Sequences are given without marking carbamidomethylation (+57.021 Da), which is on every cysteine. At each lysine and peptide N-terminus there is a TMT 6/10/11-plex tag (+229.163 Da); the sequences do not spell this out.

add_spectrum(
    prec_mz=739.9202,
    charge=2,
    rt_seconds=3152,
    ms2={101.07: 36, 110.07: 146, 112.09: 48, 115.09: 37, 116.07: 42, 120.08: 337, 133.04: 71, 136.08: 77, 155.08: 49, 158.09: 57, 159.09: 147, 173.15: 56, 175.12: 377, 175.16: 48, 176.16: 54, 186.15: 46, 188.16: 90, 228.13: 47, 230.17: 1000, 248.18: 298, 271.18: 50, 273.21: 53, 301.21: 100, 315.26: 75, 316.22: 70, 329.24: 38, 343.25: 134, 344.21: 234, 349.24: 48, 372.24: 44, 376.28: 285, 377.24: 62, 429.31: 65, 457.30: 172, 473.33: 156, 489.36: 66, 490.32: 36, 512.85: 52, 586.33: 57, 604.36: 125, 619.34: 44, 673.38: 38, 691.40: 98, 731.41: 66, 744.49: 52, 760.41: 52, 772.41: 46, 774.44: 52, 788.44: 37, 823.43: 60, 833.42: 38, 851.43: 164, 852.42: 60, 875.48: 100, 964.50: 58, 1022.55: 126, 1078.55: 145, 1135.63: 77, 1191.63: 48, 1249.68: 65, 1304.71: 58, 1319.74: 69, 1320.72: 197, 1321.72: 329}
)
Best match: NLFSCINLLR (confidence 99%)
Elemental formula: C63[13C]4H112N17[15N]O17S
Explained intensity: 53%
Cleavages seen: 9 of 9
Measured neutral mass: 1477.826 Da
Residues whose order the peaks leave open: none
Peak annotations: 175.12 [y1 +R], 788.44 [y6], 875.48 [y7 +S], 1022.55 [y8 +F], 1135.63 [y9 +L], 344.21 [b1 +N], 457.30 [b2 +L], 604.36 [b3 +F], 691.40 [b4 +S], 851.43 [b5 +C], 964.50 [b6 +I], 1078.55 [b7 +N], 1191.63 [b8 +L], 1304.71 [b9 +L], 158.09 [y1-NH3], 271.18 [y2-NH3], 673.38 [b4-H2O], 833.42 [b5-H2O], 316.22 [a1], 429.31 [a2], 823.43 [a5], 731.41 [prec-NH3 2+], 112.09 [R-NH3 immonium], 120.08 [F immonium], 133.04 [C(cam) immonium], 230.17 [tag ion]

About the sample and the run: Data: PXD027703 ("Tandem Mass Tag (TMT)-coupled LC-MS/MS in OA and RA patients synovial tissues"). In terms of species, the sample is from Homo sapiens. Recorded for this sample: run type: fraction series; material: synovial tissue; mixed groups: rheumatoid arthritis pools and osteoarthritis pools; extract: high pH reversed-phase peptide fraction. Protease used: trypsin. Peptides were fragmented with HCD and the spectra were recorded on Q Exactive.